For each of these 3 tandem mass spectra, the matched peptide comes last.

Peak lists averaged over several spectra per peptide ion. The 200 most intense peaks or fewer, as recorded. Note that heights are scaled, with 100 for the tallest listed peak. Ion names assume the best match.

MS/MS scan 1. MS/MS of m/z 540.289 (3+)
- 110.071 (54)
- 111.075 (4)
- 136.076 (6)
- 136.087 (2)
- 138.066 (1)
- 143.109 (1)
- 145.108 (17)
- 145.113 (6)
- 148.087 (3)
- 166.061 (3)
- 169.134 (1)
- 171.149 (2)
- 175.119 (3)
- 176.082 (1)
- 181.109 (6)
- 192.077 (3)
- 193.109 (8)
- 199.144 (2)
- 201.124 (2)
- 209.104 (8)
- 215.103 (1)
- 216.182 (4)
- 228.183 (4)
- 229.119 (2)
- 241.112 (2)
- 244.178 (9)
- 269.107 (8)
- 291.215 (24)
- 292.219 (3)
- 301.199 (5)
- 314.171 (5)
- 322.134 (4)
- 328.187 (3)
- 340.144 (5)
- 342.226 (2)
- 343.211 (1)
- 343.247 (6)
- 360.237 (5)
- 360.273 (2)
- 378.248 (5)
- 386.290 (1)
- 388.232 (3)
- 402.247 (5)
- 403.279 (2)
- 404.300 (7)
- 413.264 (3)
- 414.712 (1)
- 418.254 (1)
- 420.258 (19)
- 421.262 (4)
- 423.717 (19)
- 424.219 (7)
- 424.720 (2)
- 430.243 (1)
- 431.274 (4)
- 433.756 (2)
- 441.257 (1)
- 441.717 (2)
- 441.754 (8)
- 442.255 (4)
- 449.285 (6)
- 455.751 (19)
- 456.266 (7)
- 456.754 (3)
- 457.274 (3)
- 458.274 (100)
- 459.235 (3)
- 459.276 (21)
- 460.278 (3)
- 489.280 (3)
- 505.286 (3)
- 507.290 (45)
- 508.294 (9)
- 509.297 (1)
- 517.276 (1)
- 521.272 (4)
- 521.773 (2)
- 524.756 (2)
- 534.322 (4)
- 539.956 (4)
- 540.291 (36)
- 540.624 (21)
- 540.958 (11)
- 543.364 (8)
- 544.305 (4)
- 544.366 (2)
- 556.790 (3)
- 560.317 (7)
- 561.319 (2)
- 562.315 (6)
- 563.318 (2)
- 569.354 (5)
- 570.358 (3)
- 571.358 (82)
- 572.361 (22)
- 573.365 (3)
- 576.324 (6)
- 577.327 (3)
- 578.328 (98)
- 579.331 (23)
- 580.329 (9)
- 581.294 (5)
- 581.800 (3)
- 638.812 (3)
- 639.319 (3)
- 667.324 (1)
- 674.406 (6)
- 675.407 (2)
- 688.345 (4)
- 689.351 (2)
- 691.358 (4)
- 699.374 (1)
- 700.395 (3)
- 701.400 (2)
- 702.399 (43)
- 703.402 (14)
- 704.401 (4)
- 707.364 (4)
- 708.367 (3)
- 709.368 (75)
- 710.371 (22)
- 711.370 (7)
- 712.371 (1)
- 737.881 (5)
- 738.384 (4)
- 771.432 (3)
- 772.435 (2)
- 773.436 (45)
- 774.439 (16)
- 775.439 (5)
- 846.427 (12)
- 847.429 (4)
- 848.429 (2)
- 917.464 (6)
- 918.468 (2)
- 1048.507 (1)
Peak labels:
ion	m/z
y2	420.26
y3	507.29
y4	578.33
y5	709.37
y6	846.43
y6^2	423.72
y7	917.46
y7^2	459.24
y8	1048.51
y8^2	524.76
y9^2	581.29
y10^2	638.81
y11^2	688.35
b1	244.18
b2	343.25
b3	458.27
b4	571.36
b5	702.40
b6	773.44
b7^2	455.75
b8^2	521.27
b9^2	556.79
y2-H2O	402.25
y3-H2O	489.28
y4-H2O	560.32
y5-H2O	691.36
y6-H2O^2	414.71
a1	216.18
a4	543.36
a5	674.41
p^3	540.29
internal AH-CO	181.11
internal DL-CO	201.12
internal AH	209.10
internal VD	215.10
internal DL	229.12
internal HM-CO	241.11
internal HM	269.11
internal VDL	328.19
internal MAH	340.14
internal SK(+144.10)-H2O	342.23
internal SK(+144.10)	360.24
internal ASK(+144.10)-H2O	413.26
internal ASK(+144.10)	431.27
internal MASK(+144.10)	562.32
Imm-H	110.07
whole tag	145.11
Imm-H M+1	111.08
y2 M+1	421.26
y6^2 M+1	424.22
y6^2 M+2	424.72
b3 M+1	459.28
b3 M+2	460.28
y3 M+1	508.29
y3 M+2	509.30
b8^2 M+1	521.77
p^3 M+1	540.62
p^3 M+2	540.96
a4 M+1	544.37
y4-H2O M+1	561.32
internal MASK(+144.10) M+1	563.32
b4 M+1	572.36
b4 M+2	573.37
y4 M+1	579.33
y4 M+2	580.33
y9^2 M+1	581.80
y10^2 M+1	639.32
a5 M+1	675.41
b5 M+1	703.40
b5 M+2	704.40
y5 M+1	710.37
y5 M+2	711.37
y5 M+3	712.37
b6 M+1	774.44
b6 M+2	775.44
y6 M+1	847.43
y6 M+2	848.43
y7 M+1	918.47
First choice: (+144.10)-VVDLMAHMASK(+144.10)E
Probability: 0.99

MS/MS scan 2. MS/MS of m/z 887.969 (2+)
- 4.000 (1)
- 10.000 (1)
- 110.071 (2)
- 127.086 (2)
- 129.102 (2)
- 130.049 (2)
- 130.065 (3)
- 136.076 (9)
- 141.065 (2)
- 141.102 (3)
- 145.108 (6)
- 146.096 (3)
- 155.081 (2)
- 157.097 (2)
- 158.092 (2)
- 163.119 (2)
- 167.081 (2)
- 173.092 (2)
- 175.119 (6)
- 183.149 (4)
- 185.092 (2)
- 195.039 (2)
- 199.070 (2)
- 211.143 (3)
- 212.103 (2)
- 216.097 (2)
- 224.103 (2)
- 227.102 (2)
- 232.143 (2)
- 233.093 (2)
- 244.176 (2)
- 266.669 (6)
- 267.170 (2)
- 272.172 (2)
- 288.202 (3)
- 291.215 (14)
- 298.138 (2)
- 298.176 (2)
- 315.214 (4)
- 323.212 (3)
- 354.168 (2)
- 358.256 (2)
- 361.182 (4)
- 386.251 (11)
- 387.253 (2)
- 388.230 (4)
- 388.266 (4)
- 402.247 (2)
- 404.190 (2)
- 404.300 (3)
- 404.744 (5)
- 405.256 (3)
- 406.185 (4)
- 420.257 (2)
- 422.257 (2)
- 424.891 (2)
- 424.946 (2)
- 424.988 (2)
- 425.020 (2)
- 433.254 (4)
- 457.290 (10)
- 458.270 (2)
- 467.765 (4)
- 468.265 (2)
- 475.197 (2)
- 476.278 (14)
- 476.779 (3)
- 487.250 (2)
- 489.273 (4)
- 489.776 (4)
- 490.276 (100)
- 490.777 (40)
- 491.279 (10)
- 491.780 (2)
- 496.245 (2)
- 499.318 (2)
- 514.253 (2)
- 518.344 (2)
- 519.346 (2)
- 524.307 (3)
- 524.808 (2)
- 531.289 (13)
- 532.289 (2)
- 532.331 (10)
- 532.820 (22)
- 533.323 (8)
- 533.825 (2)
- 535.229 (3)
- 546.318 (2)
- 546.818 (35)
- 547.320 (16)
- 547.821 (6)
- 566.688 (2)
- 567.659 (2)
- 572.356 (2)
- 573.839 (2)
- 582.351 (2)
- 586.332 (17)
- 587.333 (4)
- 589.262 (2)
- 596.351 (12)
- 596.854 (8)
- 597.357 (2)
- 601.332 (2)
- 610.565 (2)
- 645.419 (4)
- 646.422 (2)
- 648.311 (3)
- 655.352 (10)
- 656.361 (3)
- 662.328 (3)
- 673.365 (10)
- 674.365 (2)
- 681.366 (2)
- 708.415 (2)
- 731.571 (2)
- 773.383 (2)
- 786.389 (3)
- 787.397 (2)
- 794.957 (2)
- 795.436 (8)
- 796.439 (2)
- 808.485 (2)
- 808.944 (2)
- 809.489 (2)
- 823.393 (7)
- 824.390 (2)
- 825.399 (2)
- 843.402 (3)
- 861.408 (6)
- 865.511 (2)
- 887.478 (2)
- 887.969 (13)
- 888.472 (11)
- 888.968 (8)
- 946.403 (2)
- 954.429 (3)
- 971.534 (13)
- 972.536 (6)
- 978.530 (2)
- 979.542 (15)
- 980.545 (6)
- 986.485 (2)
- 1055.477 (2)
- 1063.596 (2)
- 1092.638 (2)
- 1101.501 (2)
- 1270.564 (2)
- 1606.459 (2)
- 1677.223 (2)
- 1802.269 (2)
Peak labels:
ion	m/z
y1	175.12
y3	406.19
y4	535.23
y5	648.31
y8	971.53
b1	244.18
b2	315.21
b3	386.25
b4	457.29
b5	586.33
b6	673.37
y1-NH3	158.09
b6-H2O	655.35
b7-H2O	786.39
a3	358.26
p^2	887.97
whole tag	145.11
b3 M+1	387.25
b5 M+1	587.33
b6-H2O M+1	656.36
b6 M+1	674.37
b7-H2O M+1	787.40
p^2 M+1	888.47
p^2 M+2	888.97
y8 M+1	972.54
First choice: (+144.10)-VAAAESMPLLLEC(+57.02)AR
Probability: 0.99

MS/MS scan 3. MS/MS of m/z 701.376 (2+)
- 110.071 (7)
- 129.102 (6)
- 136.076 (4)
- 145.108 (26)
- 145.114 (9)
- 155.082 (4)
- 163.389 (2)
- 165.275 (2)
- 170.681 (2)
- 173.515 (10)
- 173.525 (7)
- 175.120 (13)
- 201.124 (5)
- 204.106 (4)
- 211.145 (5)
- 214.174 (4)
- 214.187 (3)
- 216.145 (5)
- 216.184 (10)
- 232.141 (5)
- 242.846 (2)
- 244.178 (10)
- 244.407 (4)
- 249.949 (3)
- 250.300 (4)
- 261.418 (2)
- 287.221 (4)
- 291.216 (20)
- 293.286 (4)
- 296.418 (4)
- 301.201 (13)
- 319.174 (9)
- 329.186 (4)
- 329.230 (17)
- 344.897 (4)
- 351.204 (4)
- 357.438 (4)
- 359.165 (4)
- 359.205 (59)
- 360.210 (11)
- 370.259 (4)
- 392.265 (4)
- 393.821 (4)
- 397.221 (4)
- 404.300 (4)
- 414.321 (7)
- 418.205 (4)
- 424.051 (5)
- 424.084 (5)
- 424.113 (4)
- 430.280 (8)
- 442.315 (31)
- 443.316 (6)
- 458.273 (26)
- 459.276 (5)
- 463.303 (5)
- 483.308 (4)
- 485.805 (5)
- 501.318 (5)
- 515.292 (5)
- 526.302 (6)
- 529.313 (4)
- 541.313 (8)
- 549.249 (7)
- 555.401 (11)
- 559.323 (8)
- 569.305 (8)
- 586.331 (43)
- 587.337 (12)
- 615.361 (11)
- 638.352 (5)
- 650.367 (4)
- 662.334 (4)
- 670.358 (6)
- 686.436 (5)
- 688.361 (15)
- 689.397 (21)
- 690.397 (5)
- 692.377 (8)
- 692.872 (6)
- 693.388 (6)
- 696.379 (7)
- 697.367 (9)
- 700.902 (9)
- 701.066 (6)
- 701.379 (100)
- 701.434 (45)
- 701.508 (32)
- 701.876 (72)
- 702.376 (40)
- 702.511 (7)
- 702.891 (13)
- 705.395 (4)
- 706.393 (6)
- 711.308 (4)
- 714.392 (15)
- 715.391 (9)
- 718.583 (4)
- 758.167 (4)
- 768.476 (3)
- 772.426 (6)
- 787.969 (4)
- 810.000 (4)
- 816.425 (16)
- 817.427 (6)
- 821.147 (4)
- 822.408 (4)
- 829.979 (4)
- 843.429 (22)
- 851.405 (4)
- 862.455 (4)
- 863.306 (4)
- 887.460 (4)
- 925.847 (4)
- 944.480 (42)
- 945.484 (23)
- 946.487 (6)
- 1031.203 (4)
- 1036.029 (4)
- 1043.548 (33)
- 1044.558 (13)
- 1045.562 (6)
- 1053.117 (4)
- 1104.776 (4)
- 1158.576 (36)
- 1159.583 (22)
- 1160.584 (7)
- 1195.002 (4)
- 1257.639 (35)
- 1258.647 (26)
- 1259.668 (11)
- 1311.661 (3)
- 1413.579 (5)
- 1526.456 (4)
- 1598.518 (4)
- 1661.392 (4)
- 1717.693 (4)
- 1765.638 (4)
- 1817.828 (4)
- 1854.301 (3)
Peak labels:
ion	m/z
y1	175.12
y2	232.14
y3	319.17
y6	586.33
y7	714.39
y8	843.43
y9	944.48
y10	1043.55
y11	1158.58
b1	244.18
b2	359.21
b3	458.27
b4	559.32
b5	688.36
b6	816.43
y6-NH3	569.31
y7-H2O	696.38
y7-NH3	697.37
b4-H2O	541.31
b5-H2O	670.36
a1	216.18
a3	430.28
p-H2O^2	692.38
p^2	701.38
internal PG	155.08
internal VT	201.12
whole tag	145.11
b2 M+1	360.21
b3 M+1	459.28
y6 M+1	587.34
p-H2O^2 M+1	692.87
p^2 M+1	701.88
p^2 M+2	702.38
y7 M+1	715.39
b6 M+1	817.43
y9 M+1	945.48
y9 M+2	946.49
y10 M+1	1044.56
y10 M+2	1045.56
y11 M+1	1159.58
y11 M+2	1160.58
First choice: (+144.10)-VDVTEQPGLSGR
Probability: 0.99

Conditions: In terms of species, the sample is from Plasmodium falciparum. Precursor fragmentation: HCD.